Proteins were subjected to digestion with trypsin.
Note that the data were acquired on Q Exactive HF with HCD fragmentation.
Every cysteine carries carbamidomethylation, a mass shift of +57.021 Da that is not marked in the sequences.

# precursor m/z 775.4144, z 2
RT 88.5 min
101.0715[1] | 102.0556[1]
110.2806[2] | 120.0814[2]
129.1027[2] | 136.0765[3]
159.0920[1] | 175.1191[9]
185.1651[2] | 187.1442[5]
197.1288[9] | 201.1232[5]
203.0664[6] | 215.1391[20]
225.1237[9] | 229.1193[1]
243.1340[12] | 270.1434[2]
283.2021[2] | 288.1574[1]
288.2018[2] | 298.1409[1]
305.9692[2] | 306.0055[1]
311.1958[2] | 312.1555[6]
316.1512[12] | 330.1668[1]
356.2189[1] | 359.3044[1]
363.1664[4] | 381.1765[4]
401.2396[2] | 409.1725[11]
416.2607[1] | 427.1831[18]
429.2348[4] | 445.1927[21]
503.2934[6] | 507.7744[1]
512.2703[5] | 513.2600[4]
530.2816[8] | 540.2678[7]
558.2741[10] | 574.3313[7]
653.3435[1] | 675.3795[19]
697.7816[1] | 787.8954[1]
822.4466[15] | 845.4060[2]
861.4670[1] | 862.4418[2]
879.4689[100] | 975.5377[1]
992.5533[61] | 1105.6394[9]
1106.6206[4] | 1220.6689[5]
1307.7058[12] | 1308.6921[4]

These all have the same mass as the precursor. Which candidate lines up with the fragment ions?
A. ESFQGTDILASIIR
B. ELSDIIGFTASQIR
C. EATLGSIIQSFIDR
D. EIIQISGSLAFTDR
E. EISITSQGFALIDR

B. Matches among the b and y ions: 2 for A, 16 for B, 2 for C, 4 for D and 5 for E.

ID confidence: 99%
Labelled peaks: y8 879.4689, y9 992.5533, b4 445.1927, a2 215.1391, y6 675.3795, b4-H2O 427.1831, y7 822.4466, int(LSD) 316.1512, y12 1307.7058, b2 243.1340, b5 558.2741, y10 1105.6394, b2-H2O 225.1237, y1 175.1191, a5 530.2816, b5-H2O 540.2678, y5 574.3313, int(SD) 203.0664, b3-H2O 312.1555, y4 503.2934, y11 1220.6689, int(LS) 201.1232, int(LSDI) 429.2348, y8-NH3 862.4418, immonium F 120.0814, y2 288.2018, int(LSD-H2O) 298.1409, int(DI) 229.1193, a1 102.0556, b3 330.1668, y3 416.2607, immonium Q 101.0715